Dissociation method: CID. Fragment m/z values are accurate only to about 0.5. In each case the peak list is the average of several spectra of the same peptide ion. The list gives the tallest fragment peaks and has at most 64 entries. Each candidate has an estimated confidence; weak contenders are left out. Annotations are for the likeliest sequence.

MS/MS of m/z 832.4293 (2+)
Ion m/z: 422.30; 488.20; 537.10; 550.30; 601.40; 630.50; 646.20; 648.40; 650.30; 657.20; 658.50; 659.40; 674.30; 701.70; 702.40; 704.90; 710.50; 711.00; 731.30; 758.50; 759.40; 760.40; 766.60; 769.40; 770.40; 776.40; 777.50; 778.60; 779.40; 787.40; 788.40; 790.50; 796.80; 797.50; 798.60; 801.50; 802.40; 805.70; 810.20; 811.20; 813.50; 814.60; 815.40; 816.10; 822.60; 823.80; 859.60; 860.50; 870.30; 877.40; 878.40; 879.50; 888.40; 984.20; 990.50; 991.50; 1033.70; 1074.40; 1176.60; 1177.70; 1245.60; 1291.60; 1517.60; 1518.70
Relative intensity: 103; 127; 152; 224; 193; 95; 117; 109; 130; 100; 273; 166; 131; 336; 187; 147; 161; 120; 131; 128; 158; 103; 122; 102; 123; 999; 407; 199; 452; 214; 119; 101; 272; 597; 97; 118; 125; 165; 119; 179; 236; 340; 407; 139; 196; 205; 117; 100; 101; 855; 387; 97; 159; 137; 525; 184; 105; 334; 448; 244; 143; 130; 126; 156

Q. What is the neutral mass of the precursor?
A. The m/z less the proton mass (1.00728), all multiplied by 2, is 1662.844 Da.

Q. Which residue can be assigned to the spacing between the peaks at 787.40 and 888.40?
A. The peaks are 101.00 apart, matching threonine (T) with residue mass 101.05.

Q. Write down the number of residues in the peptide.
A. Residue count: 13.

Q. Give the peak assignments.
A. y3 +FQK 422.30, y4 +K 550.30, y6 +PE 776.40, y7 +T 877.40, y8 +I 990.50, y9 +W 1176.60, y10 +D 1291.60, y11++ +Q 710.50, b4 488.20, b5 +W 674.30, b6 +I 787.40, b7 +T 888.40, b12 1517.60, b5-NH3 657.20, b6-H2O 769.40, b6-NH3 770.40, b7-H2O 870.30, a5 or y10++ 646.20, y6 isotope 777.50, b6 isotope 788.40, y7 isotope 878.40, y8 isotope 991.50, y9 isotope 1177.70

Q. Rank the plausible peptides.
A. MLQDWITPEKFQK, near certain, 99%

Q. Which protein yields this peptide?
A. Glutamyl aminopeptidase (Enpep, P50123), residues 480 to 492.

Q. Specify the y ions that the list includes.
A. y3, y4, y6, y7, y8, y9, y10 and y11.

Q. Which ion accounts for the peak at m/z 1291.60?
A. The ion y10 gives the peak at m/z 1291.60; it corresponds to the last 10 residues (DWITPEKFQK), charge 1+.

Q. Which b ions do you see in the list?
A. b4, b5, b6, b7 and b12.